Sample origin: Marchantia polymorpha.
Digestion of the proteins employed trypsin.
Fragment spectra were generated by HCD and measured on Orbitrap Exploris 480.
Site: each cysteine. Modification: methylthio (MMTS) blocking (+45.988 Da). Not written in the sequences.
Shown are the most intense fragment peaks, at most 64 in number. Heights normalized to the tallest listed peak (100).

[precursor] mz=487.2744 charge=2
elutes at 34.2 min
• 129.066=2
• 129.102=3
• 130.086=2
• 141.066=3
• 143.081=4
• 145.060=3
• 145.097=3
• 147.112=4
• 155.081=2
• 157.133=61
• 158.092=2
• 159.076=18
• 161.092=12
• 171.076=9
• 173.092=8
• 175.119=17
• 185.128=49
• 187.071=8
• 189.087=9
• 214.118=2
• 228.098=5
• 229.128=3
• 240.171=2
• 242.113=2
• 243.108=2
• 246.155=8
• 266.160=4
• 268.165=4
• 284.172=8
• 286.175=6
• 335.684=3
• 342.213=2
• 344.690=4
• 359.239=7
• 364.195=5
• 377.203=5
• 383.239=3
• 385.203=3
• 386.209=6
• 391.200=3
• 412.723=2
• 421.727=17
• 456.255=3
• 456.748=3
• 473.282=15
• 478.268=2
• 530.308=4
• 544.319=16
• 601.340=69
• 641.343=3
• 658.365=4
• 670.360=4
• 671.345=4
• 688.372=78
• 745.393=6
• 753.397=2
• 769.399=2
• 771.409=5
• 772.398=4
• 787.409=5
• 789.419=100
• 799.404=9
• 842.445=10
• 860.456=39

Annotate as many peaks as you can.
ion	m/z
y1 +R	175.12
y2 +A	246.16
y3 +L	359.24
y4 +N	473.28
y5 +A	544.32
y6 +G	601.34
y7 +S	688.37
y7 2+	344.69
y8 +T	789.42
y9 +A	860.46
b2 +LA	185.13
b3 +T	286.18
y1-NH3	158.09
y2-NH3	229.13
y3-NH3	342.21
y4-NH3	456.26
y7-H2O	670.36
y7-NH3	671.35
y7-H2O 2+	335.68
y8-H2O	771.41
y8-NH3	772.40
y8-H2O 2+	386.21
y9-H2O	842.45
y9-H2O 2+	421.73
b3-H2O	268.17
a2	157.13
precursor-H2O 2+	478.27
int(GA)	129.07
int(SG)	145.06
int(AT-CO)	145.10
int(AT-H2O)	155.08
int(TS-CO)	161.09
int(TS-H2O)	171.08
int(AT)	173.09
int(TS)	189.09
int(GAN)	243.11

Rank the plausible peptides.
LATSGANLAR
Probability correct: 99%
Probably co-isolated: DAEQFVHK [z=2] - y1 147.11, b2 187.07, y2 284.17, y3 383.24, y4 530.31, y5 658.37, y6 787.41